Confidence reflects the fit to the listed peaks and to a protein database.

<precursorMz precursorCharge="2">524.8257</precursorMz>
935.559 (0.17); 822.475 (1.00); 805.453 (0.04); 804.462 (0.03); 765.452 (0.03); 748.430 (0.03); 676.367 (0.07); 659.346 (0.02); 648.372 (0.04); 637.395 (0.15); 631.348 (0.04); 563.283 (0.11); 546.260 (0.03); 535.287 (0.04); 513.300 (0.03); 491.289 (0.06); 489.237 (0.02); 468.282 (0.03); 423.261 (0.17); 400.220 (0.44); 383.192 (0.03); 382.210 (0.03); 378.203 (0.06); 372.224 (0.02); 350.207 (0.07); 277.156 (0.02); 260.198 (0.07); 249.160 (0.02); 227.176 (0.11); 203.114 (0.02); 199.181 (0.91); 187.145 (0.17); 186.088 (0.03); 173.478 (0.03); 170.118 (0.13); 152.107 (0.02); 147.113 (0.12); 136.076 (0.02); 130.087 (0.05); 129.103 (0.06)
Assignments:
y6: 822.475
a2: 199.181
internal GQK(+86.04): 400.220
y3: 423.261
y7: 935.559
y4: 637.395
y1: 147.113
b2: 227.176
internal GQK(+86.04)Y: 563.283
y2: 260.198
internal K(+86.04)Y-CO: 350.207
internal K(+86.04)Y: 378.203
internal K(+86.04)YL: 491.289
y1-H2O: 129.103
y1-NH3: 130.087
y6-NH3: 805.453
y5: 765.452
internal GQ: 186.088
y5-NH3: 748.430
y7^2: 468.282
internal YL-CO: 249.160
Imm-Y: 136.076
internal YL: 277.156
Candidates:
1. LIGQK(+86.04)YLK | 0.90
Modifications: hydroxyisobutyrylation on K5
Chemical formula: C50H85N11O13
Monoisotopic mass: 1047.6328 Da
Mass error: +3.8 ppm
Backbone bonds with an ion: 7 of 7
Protein: Ras/Rap GTPase-activating protein SynGAP (Syngap1, F6SEU4)
Protein's organism: Mus musculus
Precursor neutral mass: 1047.637 Da

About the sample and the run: Species of origin: Mus musculus. Digest: trypsin. The spectra come from Q Exactive Plus, and fragmentation was by HCD.